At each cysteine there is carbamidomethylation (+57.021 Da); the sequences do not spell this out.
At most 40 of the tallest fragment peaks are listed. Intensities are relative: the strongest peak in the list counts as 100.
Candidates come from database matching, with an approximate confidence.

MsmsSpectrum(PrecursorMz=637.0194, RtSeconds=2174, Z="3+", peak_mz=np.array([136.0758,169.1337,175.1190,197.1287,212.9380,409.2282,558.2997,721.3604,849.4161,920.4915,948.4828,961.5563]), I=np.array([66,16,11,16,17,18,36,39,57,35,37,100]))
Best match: RVGGSTYQVPVEVKPHR (very likely, 90%)
Modifications: none | Elemental formula: C84H137N27O24 | Precursor error: +1.8 ppm | Explained intensity: 96% | Bonds covered: 6 of 16 | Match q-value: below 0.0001
Fragment assignments:
136.0758  Y immonium
169.1337  int VP-CO
175.1190  y1
197.1287  int VP
409.2282  y3
558.2997  b6
721.3604  b7
849.4161  b8
920.4915  a9
948.4828  b9
961.5563  y8

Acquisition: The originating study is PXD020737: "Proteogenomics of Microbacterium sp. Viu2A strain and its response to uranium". The sample originates from Microbacterium sp. Sample details: strain: Viu2A. Proteolysis: trypsin. Which instrument? Q Exactive HF.